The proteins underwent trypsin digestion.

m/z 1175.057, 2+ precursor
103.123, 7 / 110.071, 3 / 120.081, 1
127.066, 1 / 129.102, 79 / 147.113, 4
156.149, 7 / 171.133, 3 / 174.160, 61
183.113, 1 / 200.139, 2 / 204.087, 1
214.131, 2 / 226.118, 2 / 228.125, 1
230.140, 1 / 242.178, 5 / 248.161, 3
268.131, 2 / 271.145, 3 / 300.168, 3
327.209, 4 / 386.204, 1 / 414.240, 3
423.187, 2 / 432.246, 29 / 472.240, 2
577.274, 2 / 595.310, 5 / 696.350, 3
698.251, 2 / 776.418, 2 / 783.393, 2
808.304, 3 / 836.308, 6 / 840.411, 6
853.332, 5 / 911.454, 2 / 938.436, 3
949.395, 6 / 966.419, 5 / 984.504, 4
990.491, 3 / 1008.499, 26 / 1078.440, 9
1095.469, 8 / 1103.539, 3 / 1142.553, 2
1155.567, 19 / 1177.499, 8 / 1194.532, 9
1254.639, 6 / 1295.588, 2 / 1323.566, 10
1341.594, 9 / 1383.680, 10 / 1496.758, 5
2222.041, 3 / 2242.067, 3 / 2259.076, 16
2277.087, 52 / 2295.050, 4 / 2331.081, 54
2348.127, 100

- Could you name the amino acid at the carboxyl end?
  Lysine, K.

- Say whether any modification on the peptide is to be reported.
  No reportable modification.

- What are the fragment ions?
  y1	147.113
y2	248.161
y4	432.246
y5	595.310
y6	696.350
y7	783.393
y8	840.411
y9	911.454
y10	1008.499
y11	1155.567
y12	1254.639
y13	1383.680
y14	1496.758
b7	853.332
b8	966.419
b9	1095.469
b10	1194.532
b11	1341.594
y1-H2O	129.102
y4-H2O	414.240
y10-H2O	990.491
b7-NH3	836.308
b8-NH3	949.395
b9-NH3	1078.440
b10-NH3	1177.499
a2	200.139
int(PAG)	226.118
imm. H	110.071
imm. F	120.081

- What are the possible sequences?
  - QVEDEDHLEVFPAGSTYPSTK, probability 0.90

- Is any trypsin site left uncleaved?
  Zero.

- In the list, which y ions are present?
  y1, y2, y4, y5, y6, y7, y8, y9, y10, y11, y12, y13 and y14.